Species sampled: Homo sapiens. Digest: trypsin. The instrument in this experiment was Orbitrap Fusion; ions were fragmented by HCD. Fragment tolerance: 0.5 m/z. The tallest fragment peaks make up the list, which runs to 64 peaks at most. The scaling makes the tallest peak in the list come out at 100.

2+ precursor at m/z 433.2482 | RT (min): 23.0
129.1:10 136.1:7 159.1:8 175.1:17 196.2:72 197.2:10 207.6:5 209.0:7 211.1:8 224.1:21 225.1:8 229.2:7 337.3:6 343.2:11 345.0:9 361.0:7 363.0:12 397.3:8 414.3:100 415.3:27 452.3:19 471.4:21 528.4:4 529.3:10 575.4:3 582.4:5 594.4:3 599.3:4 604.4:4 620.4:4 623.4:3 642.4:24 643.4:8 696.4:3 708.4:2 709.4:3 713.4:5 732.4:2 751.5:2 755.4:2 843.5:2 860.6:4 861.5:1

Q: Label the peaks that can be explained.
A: y1 +R = 175.1 | y4 +GGY = 452.3 | b4 = 414.3 | b5 +G = 471.4 | b6 +G = 528.4 | b4-NH3 = 397.3 | Y immonium = 136.1 | b4 iso1 = 415.3

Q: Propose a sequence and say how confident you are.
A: AKITGGYR
Reliability: 85%
Lower-ranked matches: other, 15%